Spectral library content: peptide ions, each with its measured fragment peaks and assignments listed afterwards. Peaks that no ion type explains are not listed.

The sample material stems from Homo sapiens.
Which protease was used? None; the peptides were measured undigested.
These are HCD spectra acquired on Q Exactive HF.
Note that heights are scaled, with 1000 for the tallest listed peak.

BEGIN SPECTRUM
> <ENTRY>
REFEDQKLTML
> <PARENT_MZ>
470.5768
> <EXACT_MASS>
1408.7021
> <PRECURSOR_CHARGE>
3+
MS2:
101.071, 78 = imm. Q
102.056, 83 = imm. E
104.053, 515 = imm. M
120.081, 138 = imm. F
132.102, 1000 = y1
187.144, 543 = int. LT-28
215.139, 358 = int. LT
263.143, 73 = y2
286.152, 90 = b2
433.219, 121 = b3
514.763, 264 = b8-18^2+
523.772, 77 = b8^2+
562.263, 163 = b4
565.286, 100 = b9-18^2+
574.293, 141 = b9^2+
677.290, 379 = b5
805.348, 227 = b6
933.446, 83 = b7
END SPECTRUM
Confidence in the match: 0.99

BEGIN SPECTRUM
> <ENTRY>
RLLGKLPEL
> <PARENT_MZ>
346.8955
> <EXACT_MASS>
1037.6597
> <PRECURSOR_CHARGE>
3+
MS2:
84.045, 37 = imm. E-18
84.081, 56 = imm. K-17
86.097, 1000 = imm. L/I
102.055, 88 = imm. E
132.102, 425 = y1
186.124, 20 = int. GK
199.108, 86 = int. PE-28
211.144, 29 = int. LP
227.103, 137 = int. PE
242.198, 51 = a2
243.134, 39 = y2-18
270.193, 177 = b2
332.237, 177 = b6-18^2+
340.187, 52 = y3-18
341.242, 128 = b6^2+
358.198, 39 = y3
389.769, 54 = b7^2+
440.294, 156 = b4
454.290, 33 = b8^2+
568.393, 78 = b5
653.483, 63 = a6
681.477, 58 = b6
END SPECTRUM
Confidence in the match: 0.99